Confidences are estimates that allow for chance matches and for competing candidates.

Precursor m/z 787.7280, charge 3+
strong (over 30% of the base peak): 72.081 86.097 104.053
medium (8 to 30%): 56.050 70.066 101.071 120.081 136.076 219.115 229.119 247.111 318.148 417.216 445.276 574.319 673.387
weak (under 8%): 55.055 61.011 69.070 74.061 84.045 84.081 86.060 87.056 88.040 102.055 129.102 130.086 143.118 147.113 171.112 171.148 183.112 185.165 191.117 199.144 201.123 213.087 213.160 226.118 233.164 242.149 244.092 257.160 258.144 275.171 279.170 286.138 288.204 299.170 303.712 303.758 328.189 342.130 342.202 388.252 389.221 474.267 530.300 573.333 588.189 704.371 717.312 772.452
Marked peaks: 72.081: Imm-V, 74.061: y1(2+), 84.045: Imm-E-18, 84.081: Imm-K-17, 86.097: Imm-L/I, 87.056: Imm-N, 88.040: Imm-D, 101.071: Imm-Q, 102.055: Imm-E, 104.053: Imm-M, 129.102: y1-18, 130.086: y1-17, 143.118: int(VA-28), 147.113: y1, 171.112: int(VA), 171.148: int(VV-28), 183.112: b2-64, 185.165: int(VL-28), 199.144: int(VV), 201.123: int(LD-28), 213.160: int(VL), 219.115: a2, 229.119: int(LD), 242.149: int(LQ), 244.092: int(QD), 247.111: b2, 257.160: y2-18, 258.144: y2-17, 275.171: y2, 286.138: int(VEG), 299.170: int(GLQ), 318.148: b3, 328.189: y6-18(2+), 342.202: int(IVE), 388.252: y3, 389.221: a4, 417.216: b4, 445.276: y4, 530.300: b5, 574.319: y5, 673.387: y6, 772.452: y7
Likeliest peptide: M[Oxidation]VAVLDDNQDMIVEVVEGLQK 0.99
Modified residues: oxidation on M1
Molecular formula: C100H169N25O36S2
Calculated monoisotopic mass: 2360.1603 Da
Intensity explained: 75%
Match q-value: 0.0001
Measured neutral mass: 2360.162 Da

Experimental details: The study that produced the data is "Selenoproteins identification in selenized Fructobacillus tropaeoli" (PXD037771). Sampled organism(s): Fructobacillus tropaeoli. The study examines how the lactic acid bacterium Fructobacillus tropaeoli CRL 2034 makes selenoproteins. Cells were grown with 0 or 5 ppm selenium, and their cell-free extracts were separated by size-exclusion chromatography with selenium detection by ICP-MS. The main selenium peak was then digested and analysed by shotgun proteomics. Recorded for this sample: strain: CRL 2034; material: cell-free extract; medium: MRSf; time: 24 h growth; extract: size-exclusion chromatography selenium peak fraction, trypsin digest. Protein cleavage by trypsin. MS/MS on Q Exactive HF, fragmentation by HCD.